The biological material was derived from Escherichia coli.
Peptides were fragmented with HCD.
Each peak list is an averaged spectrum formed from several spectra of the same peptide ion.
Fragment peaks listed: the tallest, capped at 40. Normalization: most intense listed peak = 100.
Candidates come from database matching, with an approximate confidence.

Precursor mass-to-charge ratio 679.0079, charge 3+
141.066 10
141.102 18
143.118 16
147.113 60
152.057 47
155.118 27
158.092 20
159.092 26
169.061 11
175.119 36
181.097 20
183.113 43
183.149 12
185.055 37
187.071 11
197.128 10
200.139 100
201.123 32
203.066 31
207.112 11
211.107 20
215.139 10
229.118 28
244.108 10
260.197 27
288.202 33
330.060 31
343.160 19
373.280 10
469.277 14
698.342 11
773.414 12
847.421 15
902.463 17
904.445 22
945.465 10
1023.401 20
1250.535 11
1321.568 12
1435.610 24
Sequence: NLNANIAGRTYDDEDLLK
Conf.: fairly high
Mods: none | Molecular formula: C86H139N25O32 | Monoisotopic mass: 2034.0018 Da | Cleavages seen: 5 of 17 | Order not fixed by the main ion series: N1-L2, N3-I6, A7-D15
Fragment ions: 147.113 y1, 200.139 a2, 211.107 b2-NH3, 260.197 y2, 373.280 y3, 698.342 y12^2, 904.445 y16^2